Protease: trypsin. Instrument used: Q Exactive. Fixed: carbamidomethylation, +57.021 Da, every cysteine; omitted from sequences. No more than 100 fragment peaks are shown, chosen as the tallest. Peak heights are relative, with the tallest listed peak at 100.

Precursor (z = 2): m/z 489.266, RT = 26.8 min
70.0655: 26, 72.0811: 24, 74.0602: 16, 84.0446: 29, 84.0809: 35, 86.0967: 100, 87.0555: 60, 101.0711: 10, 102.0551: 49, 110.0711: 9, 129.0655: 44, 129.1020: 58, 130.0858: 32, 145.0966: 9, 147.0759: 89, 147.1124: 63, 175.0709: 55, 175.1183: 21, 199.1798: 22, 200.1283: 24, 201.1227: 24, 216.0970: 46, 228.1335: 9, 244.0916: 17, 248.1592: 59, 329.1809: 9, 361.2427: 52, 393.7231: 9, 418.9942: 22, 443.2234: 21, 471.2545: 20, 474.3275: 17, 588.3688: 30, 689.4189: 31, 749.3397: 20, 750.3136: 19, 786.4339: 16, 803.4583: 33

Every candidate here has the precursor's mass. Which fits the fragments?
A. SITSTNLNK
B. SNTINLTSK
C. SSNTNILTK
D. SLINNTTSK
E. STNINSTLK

Candidate C.

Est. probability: 99%
Explained peaks: 86.10 Imm-L/I, 147.08 a(2), 147.11 y(1), 87.06 Imm-N, 248.16 y(2), 129.10 y(1)-18, 175.07 b(2), 361.24 y(3), 216.10 int NT, 84.08 Imm-K-17, 803.46 y(7), 130.09 y(1)-17, 689.42 y(6), 588.37 y(5), 443.22 int NTNI, 474.33 y(4), 74.06 Imm-T, 786.43 y(7)-17, 393.72 y(7)-17^2+, 329.18 int TNI, 228.13 int NI